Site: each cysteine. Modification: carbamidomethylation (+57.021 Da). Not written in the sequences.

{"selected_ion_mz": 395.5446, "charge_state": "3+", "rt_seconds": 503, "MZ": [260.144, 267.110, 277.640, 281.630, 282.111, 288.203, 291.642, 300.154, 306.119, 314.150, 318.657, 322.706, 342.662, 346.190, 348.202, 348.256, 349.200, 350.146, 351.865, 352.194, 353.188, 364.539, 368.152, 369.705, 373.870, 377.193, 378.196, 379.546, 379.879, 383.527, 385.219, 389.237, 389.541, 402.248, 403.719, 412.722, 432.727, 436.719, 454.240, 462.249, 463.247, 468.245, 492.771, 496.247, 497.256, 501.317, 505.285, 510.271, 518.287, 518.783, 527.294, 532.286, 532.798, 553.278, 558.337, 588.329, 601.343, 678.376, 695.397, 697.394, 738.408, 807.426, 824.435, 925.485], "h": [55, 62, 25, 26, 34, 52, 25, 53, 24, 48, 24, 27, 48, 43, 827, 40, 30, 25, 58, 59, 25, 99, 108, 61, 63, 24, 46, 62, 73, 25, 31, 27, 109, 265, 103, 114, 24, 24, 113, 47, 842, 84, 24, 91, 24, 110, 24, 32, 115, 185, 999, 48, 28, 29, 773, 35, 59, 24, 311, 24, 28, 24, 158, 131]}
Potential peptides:
* MKTEHGVNIR - firm, 99%
Modifications: none | Elemental formula: C49H85N17O15S | Monoisotopic mass: 1183.6132 Da | Precursor mass error: -1.0 ppm | Bonds covered: 8 of 9 | Observed mass: 1183.612 Da | Stretches of unproven order: I9-R10
What each peak is: b2 at 260.144 | int. EH at 267.110 | y2 at 288.203 | b5^2 at 314.150 | b6^2 at 342.662 | y6^2 at 348.202 | y9^3 at 351.865 | y3-NH3 at 385.219 | precursor-H2O^3 at 389.541 | y3 at 402.248 | y7-H2O^2 at 403.719 | y7^2 at 412.722 | y8-H2O^2 at 454.240 | y8^2 at 463.247 | y4 at 501.317 | y9-H2O^2 at 518.287 | y9-NH3^2 at 518.783 | y9^2 at 527.294 | y5 at 558.337 | y6-NH3 at 678.376 | y6 at 695.397 | y7 at 824.435 | y8 at 925.485

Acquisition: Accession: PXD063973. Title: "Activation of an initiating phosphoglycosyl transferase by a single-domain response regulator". The biological source of the sample is Myxococcus xanthus DK 1622. Sample details: strain: DK1622 background; material: cells. Proteolysis: trypsin. Peptides were fragmented with HCD and the spectra were recorded on Orbitrap Exploris 480.